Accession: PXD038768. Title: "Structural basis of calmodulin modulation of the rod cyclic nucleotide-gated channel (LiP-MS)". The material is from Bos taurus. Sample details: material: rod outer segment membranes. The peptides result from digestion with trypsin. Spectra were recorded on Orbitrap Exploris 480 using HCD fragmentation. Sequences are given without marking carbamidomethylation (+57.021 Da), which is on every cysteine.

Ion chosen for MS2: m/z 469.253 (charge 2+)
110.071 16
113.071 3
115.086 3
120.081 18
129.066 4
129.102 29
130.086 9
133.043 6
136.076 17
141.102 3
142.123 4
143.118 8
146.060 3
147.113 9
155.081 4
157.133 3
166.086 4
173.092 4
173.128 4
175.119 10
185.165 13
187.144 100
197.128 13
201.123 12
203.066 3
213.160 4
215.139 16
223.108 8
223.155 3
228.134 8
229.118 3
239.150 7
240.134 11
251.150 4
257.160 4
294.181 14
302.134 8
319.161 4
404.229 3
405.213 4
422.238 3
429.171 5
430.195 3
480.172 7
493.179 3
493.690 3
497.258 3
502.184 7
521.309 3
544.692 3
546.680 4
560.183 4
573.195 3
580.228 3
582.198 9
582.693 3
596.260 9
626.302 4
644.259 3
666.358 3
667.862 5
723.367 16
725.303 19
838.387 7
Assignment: TISDVQKF
Assignment confidence: almost certain, 99%
Lower-ranked matches: none
Mods: none
Monoisotopic mass: 936.4916 Da
Explained intensity: 38%
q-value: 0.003
Source protein: Choline transporter-like protein (SLC44A1, A0AAA9T4C9)
Species: Bos taurus
Neutral mass: 936.491 Da
Termini: one end was not made by the enzyme
Order not fixed by the main ion series: T1-I2, S3-D4
Labelled peaks: y(1) at 166.086, y(2) at 294.181, y(3) at 422.238, y(4) at 521.309, y(6) at 723.367, b(2) at 215.139, y(3)-H2O at 404.229, y(3)-NH3 at 405.213, b(2)-H2O at 197.128, a(2) at 187.144, int. SDV at 302.134, int. SDVQ at 430.195, Imm-F at 120.081